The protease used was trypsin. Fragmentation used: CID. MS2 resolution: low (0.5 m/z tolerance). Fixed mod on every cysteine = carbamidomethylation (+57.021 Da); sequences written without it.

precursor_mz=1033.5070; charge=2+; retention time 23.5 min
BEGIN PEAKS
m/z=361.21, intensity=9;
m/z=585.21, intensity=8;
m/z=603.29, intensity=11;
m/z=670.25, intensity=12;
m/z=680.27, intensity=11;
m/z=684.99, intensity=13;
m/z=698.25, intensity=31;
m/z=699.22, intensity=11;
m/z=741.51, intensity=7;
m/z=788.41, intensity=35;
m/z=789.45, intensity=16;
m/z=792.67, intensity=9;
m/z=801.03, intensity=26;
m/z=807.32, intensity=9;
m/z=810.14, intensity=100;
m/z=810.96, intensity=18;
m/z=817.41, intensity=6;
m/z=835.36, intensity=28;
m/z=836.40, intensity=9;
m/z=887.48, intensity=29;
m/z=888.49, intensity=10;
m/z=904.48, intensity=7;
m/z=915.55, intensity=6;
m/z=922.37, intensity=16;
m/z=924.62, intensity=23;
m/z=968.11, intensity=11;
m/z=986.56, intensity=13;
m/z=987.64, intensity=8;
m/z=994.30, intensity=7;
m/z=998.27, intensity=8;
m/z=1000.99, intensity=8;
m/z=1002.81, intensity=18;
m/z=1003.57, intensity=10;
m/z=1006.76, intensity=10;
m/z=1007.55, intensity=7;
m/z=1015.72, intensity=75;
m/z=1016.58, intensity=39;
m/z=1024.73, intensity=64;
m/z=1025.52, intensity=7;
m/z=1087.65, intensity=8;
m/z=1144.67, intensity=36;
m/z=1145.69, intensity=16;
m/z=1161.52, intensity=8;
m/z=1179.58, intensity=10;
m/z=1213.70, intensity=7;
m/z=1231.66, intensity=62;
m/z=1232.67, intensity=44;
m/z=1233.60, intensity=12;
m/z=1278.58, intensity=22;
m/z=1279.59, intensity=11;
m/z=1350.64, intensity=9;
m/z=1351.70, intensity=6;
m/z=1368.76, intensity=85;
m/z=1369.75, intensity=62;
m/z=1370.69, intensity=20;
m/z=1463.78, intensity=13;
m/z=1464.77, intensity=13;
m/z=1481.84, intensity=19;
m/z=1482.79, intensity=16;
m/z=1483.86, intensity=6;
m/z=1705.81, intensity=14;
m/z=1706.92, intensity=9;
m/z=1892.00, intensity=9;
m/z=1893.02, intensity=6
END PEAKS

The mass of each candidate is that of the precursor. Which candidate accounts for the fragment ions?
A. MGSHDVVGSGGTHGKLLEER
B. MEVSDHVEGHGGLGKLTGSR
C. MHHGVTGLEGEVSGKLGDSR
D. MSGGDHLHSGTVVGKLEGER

D = MSGGDHLHSGTVVGKLEGER.

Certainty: 99%
Fragment assignments: 361.21 is y3; 603.29 is y5; 788.41 is y7; 887.48 is y8; 986.56 is y9; 1087.65 is y10; 1144.67 is y11; 1231.66 is y12; 1368.76 is y13; 684.99 is y13^2; 1481.84 is y14; 741.51 is y14^2; 810.14 is y15^2; 924.62 is y18^2; 968.11 is y19^2; 585.21 is b6; 698.25 is b7; 835.36 is b8; 922.37 is b9; 1179.58 is b12; 1278.58 is b13; 1705.81 is b17; 1892.00 is b19; 1213.70 is y12-H2O; 1350.64 is y13-H2O; 1464.77 is y14-NH3; 801.03 is y15-H2O^2; 915.55 is y18-H2O^2; 680.27 is b7-H2O; 817.41 is b8-H2O; 904.48 is b9-H2O; 1161.52 is b12-H2O; 670.25 is a7; 807.32 is a8; 1463.78 is b15 or y14-H2O; 1024.73 is p-H2O^2; 699.22 is b7 M+1; 789.45 is y7 M+1; 836.40 is b8 M+1; 888.49 is y8 M+1; 987.64 is y9 M+1; 1145.69 is y11 M+1; 1232.67 is y12 M+1; 1279.59 is b13 M+1; 1369.75 is y13 M+1; 1482.79 is y14 M+1; 1706.92 is b17 M+1; 1893.02 is b19 M+1